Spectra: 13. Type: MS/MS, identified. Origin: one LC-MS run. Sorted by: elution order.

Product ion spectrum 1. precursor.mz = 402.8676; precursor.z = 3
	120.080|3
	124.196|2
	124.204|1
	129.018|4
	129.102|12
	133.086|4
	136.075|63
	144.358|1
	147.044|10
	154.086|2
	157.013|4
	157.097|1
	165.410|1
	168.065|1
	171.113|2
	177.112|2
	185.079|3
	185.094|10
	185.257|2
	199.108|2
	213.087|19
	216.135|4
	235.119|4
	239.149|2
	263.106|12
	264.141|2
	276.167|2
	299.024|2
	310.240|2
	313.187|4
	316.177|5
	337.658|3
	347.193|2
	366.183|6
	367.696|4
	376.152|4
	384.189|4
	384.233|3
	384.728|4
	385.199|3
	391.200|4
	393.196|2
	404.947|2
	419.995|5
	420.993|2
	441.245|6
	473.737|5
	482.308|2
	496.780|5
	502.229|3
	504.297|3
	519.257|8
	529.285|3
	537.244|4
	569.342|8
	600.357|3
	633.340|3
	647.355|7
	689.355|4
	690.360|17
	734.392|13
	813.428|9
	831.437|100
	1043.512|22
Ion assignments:
m/z 263.106: y2
m/z 391.200: y3
m/z 519.257: y4
m/z 647.355: y5
m/z 734.392: y6
m/z 367.696: y6^2
m/z 831.437: y7
m/z 473.737: y8^2
m/z 1043.512: y9
m/z 376.152: b3
m/z 199.108: y2-64
m/z 502.229: y4-17
m/z 813.428: y7-18
m/z 213.087: int(PD)
m/z 216.135: int(SK)
m/z 313.187: int(PSK)
m/z 441.245: int(PSKQ)
m/z 482.308: int(KQKP)
m/z 569.342: int(PSKQK)
m/z 136.075: Y immonium
Peptide: YPDPSKQKPM(+15.99) (prob. 99%)
Explained intensity: 65%; Backbone bonds with an ion: 8 of 9; Order not shown by the fragments: P9-M10

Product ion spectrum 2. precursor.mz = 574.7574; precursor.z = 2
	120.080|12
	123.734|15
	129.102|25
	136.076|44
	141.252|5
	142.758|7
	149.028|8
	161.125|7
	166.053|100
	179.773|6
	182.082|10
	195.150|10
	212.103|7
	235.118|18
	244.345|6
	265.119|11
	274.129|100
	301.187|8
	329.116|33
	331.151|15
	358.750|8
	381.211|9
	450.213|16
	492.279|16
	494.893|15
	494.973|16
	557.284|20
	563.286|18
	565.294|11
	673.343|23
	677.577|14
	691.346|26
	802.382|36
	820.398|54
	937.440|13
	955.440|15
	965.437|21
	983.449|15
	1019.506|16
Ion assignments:
m/z 166.053: y1
m/z 329.116: y2
m/z 235.118: b2
m/z 450.213: b4
m/z 563.286: b5
m/z 691.346: b6
m/z 820.398: b7
m/z 983.449: b8
m/z 265.119: y2-64
m/z 331.151: b3-18
m/z 673.343: b6-18
m/z 802.382: b7-18
m/z 965.437: b8-18
m/z 212.103: int(PN)
m/z 136.076: Y immonium
Peptide: HPNTIQEYM(+15.99) (prob. 99%)
Explained intensity: 54%; Backbone bonds with an ion: 6 of 8; Order not shown by the fragments: H1-P2, N3-T4

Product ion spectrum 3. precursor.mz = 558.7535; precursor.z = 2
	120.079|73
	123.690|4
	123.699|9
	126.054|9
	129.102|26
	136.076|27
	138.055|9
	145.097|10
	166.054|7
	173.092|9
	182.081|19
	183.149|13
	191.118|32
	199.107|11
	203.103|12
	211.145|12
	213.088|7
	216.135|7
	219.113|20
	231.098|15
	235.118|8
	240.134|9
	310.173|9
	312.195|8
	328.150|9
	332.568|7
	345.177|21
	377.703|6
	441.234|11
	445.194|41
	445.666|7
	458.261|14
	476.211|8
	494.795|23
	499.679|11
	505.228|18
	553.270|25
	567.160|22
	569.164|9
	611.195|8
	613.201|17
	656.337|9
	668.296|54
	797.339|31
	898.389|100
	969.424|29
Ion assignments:
m/z 182.081: y1
m/z 553.270: y4
m/z 668.296: y5
m/z 797.339: y6
m/z 898.389: y7
m/z 969.424: y8
m/z 219.113: b2
m/z 476.211: y8-18^2
m/z 191.118: a2
m/z 145.097: int(AT-28)
m/z 173.092: int(AT)
m/z 203.103: int(TE-28)
m/z 213.088: int(TE-18)
m/z 231.098: int(TE)
m/z 120.079: F immonium
m/z 136.076: Y immonium
Peptide: FATEDSQRY (prob. 99%)
Explained intensity: 56%; Backbone bonds with an ion: 6 of 8; Order not shown by the fragments: S6-R8

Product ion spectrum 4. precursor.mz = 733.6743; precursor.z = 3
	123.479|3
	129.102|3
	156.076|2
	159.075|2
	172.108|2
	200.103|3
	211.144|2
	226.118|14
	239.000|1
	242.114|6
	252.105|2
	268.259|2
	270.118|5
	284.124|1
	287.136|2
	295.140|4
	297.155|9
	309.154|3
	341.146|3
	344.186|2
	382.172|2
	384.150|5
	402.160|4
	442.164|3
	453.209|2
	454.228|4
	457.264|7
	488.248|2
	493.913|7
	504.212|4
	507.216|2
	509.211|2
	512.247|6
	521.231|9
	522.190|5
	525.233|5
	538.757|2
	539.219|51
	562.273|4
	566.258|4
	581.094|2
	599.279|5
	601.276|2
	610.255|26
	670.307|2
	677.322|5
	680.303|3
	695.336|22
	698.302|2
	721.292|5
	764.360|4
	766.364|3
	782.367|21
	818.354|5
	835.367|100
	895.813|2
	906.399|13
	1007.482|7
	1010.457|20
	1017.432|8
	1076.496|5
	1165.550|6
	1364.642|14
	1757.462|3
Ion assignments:
m/z 156.076: y1
m/z 270.118: y2
m/z 442.164: y4
m/z 539.219: y5
m/z 610.255: y6
m/z 835.367: y8
m/z 906.399: y9
m/z 242.114: b3
m/z 525.233: b6
m/z 695.336: b8
m/z 782.367: b9
m/z 1007.482: b11
m/z 1165.550: b13
m/z 1364.642: b15
m/z 522.190: y5-17
m/z 721.292: y7-17
m/z 818.354: y8-17
m/z 1017.432: y10-17
m/z 507.216: b6-18
m/z 677.322: b8-18
m/z 764.360: b9-18
m/z 1076.496: b12-18
m/z 159.075: int(SA)
m/z 172.108: int(AQ-28)
m/z 200.103: int(AQ)
m/z 226.118: int(PQ)
m/z 284.124: int(PGE)
m/z 287.136: int(QSA)
m/z 297.155: int(QAP)
m/z 341.146: int(PGEG)
m/z 384.150: int(PGDN)
m/z 454.228: int(PGEGI)
m/z 512.247: int(PQSAQ)
m/z 566.258: int(PQAPGD)
Peptide: GPSPGEGISPQSAQAPQAPGDNH (prob. 99%)
Explained intensity: 76%; Backbone bonds with an ion: 13 of 22; Order not shown by the fragments: G1-S3, P4-E6, G7-I8, P10-Q11, S12-A13, P16-Q17, G20-D21

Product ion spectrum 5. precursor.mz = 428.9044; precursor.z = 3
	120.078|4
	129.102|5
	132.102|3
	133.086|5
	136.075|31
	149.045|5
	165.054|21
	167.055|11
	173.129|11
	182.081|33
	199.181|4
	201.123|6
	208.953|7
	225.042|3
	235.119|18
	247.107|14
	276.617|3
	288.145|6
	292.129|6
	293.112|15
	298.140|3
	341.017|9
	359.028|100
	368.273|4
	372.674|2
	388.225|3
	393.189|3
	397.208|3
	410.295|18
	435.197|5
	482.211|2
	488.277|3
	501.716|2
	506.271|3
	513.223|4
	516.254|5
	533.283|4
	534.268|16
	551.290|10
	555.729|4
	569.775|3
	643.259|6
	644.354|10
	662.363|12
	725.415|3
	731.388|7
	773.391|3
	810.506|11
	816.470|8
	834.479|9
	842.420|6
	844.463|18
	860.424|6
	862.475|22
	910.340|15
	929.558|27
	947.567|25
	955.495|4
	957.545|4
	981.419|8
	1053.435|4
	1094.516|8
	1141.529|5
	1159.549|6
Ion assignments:
m/z 182.081: y1
m/z 235.119: b2
m/z 435.197: b4
m/z 534.268: b5
m/z 662.363: b6
m/z 862.475: b8
m/z 488.277: b9^2
m/z 292.129: y2-18
m/z 293.112: y2-17
m/z 288.145: b3-18
m/z 516.254: b5-18
m/z 644.354: b6-18
m/z 731.388: b7-18
m/z 844.463: b8-18
m/z 957.545: b9-18
m/z 506.271: a5
m/z 834.479: a8
m/z 298.140: int(PAE)
m/z 397.208: int(PAEV)
m/z 136.075: Y immonium
Peptide: HPAEVKSLIQY (prob. 99%)
Explained intensity: 36%; Backbone bonds with an ion: 7 of 10; Order not shown by the fragments: H1-P2, A3-E4, S7-L8

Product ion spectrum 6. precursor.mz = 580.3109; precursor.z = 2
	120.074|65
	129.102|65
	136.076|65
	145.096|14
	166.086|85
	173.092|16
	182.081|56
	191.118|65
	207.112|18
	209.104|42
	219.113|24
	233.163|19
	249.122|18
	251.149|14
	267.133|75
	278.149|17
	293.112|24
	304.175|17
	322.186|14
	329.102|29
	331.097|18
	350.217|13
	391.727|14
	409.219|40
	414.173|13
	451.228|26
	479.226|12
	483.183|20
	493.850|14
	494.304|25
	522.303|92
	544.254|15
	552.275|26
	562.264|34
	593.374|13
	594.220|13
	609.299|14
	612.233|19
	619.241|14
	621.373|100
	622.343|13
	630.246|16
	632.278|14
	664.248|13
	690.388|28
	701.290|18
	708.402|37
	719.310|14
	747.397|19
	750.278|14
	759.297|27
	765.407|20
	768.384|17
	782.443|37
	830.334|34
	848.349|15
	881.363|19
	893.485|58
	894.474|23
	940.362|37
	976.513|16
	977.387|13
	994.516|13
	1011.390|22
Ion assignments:
m/z 166.086: y1
m/z 267.133: y2
m/z 173.092: b2
m/z 409.219: b4
m/z 522.303: b5
m/z 621.373: b6
m/z 708.402: b7
m/z 893.485: b9
m/z 249.122: y2-18
m/z 690.388: b7-18
m/z 976.513: b10-18
m/z 145.096: a2
m/z 593.374: a6
m/z 350.217: int(VHL)
Peptide: TAVHLVSGQTF (prob. 99%)
Explained intensity: 33%; Backbone bonds with an ion: 7 of 10; Order not shown by the fragments: T1-A2, V3-H4, G8-Q9

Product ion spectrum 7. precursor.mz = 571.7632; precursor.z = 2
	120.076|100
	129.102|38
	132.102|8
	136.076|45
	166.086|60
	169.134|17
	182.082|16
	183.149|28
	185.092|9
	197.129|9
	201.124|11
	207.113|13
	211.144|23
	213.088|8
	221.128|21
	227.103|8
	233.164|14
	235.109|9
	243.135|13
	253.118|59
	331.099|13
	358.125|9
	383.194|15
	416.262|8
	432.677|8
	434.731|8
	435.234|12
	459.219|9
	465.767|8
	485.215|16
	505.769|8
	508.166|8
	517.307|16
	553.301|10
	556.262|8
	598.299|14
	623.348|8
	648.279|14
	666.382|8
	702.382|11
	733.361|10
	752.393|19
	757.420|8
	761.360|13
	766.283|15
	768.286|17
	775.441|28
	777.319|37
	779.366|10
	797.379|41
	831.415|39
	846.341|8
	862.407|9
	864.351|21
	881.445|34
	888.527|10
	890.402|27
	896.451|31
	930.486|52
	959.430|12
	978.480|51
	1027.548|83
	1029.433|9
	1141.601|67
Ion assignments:
m/z 166.086: y1
m/z 253.118: y2
m/z 1029.433: y8
m/z 211.144: b2
m/z 435.234: b4
m/z 598.299: b5
m/z 761.360: b6
m/z 890.402: b7
m/z 235.109: y2-18
m/z 959.430: b8-18
m/z 183.149: a2
m/z 733.361: a6
m/z 862.407: a7
m/z 485.215: int(PSHY)
m/z 648.279: int(PSHYY)
m/z 777.319: int(PSHYYE)
m/z 136.076: Y immonium
Peptide: LPSHYYESF (prob. 98%)
Explained intensity: 29%; Backbone bonds with an ion: 7 of 8; Order not shown by the fragments: S3-H4

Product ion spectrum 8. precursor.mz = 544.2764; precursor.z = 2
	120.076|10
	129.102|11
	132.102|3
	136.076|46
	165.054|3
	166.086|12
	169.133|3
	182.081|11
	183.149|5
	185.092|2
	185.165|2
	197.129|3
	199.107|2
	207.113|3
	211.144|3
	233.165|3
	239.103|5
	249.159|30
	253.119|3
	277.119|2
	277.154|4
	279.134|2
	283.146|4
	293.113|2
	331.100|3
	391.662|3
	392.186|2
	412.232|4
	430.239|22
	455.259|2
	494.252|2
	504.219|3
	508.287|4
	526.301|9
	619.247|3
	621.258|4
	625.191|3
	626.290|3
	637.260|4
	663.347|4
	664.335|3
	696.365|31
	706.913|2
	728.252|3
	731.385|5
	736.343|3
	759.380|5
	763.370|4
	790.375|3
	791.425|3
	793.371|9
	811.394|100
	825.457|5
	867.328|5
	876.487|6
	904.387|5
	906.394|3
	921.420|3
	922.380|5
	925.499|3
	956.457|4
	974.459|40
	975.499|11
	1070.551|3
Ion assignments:
m/z 166.086: y1
m/z 253.119: y2
m/z 508.287: y4
m/z 696.365: y6
m/z 811.394: y7
m/z 974.459: y8
m/z 277.154: b2
m/z 392.186: b3
m/z 249.159: a2
m/z 136.076: Y immonium
Peptide: LYDSTRVSF (prob. 99%)
Explained intensity: 53%; Backbone bonds with an ion: 6 of 8; Order not shown by the fragments: S4-T5, R6-V7

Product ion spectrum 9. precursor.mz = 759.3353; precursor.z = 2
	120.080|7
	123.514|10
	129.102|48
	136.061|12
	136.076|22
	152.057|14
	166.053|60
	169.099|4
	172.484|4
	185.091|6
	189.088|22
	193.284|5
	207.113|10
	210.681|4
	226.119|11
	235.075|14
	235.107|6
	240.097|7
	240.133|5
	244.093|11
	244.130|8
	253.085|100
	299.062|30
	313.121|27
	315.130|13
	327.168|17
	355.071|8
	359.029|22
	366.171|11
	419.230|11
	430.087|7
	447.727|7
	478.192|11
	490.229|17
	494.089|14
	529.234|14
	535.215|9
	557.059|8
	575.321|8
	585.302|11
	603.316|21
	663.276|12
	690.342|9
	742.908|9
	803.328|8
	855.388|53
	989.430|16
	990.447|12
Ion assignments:
m/z 166.053: y1
m/z 253.085: y2
m/z 366.171: y3
m/z 529.234: y4
m/z 855.388: y8
m/z 235.107: b2
m/z 478.192: b5
m/z 535.215: b6
m/z 663.276: b7
m/z 989.430: b11
m/z 189.088: y2-64
m/z 235.075: y2-18
m/z 207.113: a2
m/z 185.091: int(PS)
m/z 226.119: int(QP)
m/z 244.093: int(DGA)
m/z 327.168: int(PSAA)
m/z 419.230: int(AAYL)
m/z 490.229: int(PSAAY)
m/z 603.316: int(PSAAYL)
m/z 136.076: Y immonium
Peptide: AYDGAGQPSAAYLSM(+15.99) (prob. 99%)
Explained intensity: 58%; Backbone bonds with an ion: 8 of 14; Order not shown by the fragments: A1-Y2, D3-A5, P8-A11

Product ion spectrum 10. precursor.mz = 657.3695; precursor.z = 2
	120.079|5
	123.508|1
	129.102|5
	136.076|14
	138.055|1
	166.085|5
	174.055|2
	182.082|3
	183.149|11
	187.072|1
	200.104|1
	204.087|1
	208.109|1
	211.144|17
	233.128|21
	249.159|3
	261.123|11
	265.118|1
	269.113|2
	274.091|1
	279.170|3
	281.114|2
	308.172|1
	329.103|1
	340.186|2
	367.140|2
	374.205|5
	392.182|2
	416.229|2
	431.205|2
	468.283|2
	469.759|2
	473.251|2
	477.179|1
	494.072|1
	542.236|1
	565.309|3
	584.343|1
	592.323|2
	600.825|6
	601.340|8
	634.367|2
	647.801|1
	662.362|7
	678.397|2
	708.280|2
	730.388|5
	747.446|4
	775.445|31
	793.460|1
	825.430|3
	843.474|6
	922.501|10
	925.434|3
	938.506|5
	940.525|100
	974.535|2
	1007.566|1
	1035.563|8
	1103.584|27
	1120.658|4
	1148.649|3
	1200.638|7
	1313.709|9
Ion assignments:
m/z 166.085: y1
m/z 279.170: y2
m/z 416.229: y3
m/z 473.251: y4
m/z 601.340: y5
m/z 730.388: y6
m/z 843.474: y7
m/z 940.525: y8
m/z 1103.584: y9
m/z 1200.638: y10
m/z 600.825: y10^2
m/z 211.144: b2
m/z 374.205: b3
m/z 584.343: b5
m/z 1035.563: b9
m/z 1148.649: b10
m/z 183.149: a2
m/z 1007.566: a9
m/z 1120.658: a10
m/z 233.128: int(PY-28)
m/z 261.123: int(PY)
m/z 308.172: int(GHL)
m/z 340.186: int(PLE)
m/z 468.283: int(PLEK)
m/z 662.362: int(PLEKGH)
m/z 120.079: F immonium
m/z 136.076: Y immonium
Peptide: IPYPLEKGHLF (prob. 99%)
Explained intensity: 71%; Backbone bonds with an ion: 10 of 10; Order not shown by the fragments: none

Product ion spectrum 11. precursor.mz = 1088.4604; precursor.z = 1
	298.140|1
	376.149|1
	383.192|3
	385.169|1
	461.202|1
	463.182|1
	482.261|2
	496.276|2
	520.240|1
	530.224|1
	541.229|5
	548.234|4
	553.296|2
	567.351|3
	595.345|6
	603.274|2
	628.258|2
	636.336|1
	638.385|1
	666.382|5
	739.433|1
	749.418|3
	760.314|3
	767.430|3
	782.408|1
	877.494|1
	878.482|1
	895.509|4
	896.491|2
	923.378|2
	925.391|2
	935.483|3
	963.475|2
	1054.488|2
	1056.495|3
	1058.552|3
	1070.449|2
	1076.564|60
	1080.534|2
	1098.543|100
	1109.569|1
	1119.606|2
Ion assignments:
m/z 541.229: y4
m/z 628.258: y5
m/z 925.391: y8
m/z 461.202: b4
m/z 548.234: b5
m/z 760.314: b7
m/z 923.378: b8
m/z 530.224: b5-18
m/z 520.240: a5
m/z 1070.449: precursor-18
Peptide: YPAESPDYF (prob. 90%)
Explained intensity: 9%; Backbone bonds with an ion: 5 of 8; Order not shown by the fragments: P2-E4, P6-D7

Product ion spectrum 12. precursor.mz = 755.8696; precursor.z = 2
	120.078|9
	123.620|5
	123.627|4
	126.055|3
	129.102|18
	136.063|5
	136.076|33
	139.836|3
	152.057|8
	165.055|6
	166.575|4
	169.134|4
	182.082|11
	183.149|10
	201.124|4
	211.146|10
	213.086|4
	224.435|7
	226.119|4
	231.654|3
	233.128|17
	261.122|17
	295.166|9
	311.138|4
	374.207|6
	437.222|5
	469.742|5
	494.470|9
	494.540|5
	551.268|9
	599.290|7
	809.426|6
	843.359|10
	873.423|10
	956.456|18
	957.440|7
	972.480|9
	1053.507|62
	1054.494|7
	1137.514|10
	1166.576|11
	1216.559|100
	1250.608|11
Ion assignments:
m/z 182.082: y1
m/z 295.166: y2
m/z 1137.514: y9
m/z 1250.608: y10
m/z 261.122: b2
m/z 374.207: b3
m/z 873.423: b7
m/z 437.222: b7^2
m/z 972.480: b8
m/z 551.268: b9^2
m/z 1216.559: b10
m/z 233.128: a2
m/z 183.149: int(PL-28)
m/z 211.146: int(PL)
m/z 120.078: F immonium
m/z 136.076: Y immonium
Peptide: YPLFQSHVEDLY (prob. 99%)
Explained intensity: 55%; Backbone bonds with an ion: 7 of 11; Order not shown by the fragments: Y1-P2, F4-H7

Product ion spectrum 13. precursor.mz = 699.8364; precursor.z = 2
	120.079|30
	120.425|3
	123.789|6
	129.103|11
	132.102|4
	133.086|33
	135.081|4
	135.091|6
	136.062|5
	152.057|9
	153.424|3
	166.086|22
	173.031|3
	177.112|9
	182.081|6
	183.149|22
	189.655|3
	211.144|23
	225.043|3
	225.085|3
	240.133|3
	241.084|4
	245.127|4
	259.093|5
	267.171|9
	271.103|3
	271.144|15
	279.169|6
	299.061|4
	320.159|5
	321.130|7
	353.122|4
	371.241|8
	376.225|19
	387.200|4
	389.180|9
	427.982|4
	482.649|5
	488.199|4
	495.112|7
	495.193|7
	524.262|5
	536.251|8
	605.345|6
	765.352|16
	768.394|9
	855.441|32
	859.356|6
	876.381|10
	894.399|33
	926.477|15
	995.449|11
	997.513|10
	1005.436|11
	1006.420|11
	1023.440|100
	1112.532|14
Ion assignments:
m/z 166.086: y1
m/z 279.169: y2
m/z 376.225: y3
m/z 245.127: b2
m/z 536.251: b4
m/z 765.352: b6
m/z 894.399: b7
m/z 1023.440: b8
m/z 876.381: b7-18
m/z 1005.436: b8-18
m/z 1006.420: b8-17
m/z 995.449: a8
m/z 183.149: int(PL-28)
m/z 211.144: int(PL)
m/z 259.093: int(EE)
m/z 389.180: int(PYQ)
m/z 488.199: int(TQEE)
m/z 120.079: F immonium
Peptide: FPYQTQEEPLF (prob. 99%)
Explained intensity: 54%; Backbone bonds with an ion: 7 of 10; Order not shown by the fragments: F1-P2, Y3-Q4, T5-Q6

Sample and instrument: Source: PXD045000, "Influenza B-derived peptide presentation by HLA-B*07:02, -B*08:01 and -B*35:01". Organism of origin: Homo sapiens. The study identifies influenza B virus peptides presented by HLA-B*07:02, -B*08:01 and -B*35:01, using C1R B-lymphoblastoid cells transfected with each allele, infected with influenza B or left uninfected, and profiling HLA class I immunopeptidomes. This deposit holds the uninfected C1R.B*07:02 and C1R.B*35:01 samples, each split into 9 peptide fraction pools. Conditions of this sample: strain: C1R.B*35:01; material: B-lymphoblastoid cells; genotype: transfected with HLA-B*35:01; treatment: uninfected; extract: HLA class I peptides immunopurified with W6/32 antibody; fraction: pool 8. Proteolytic digestion was not part of the sample preparation. Mass spectrometer used: Q Exactive.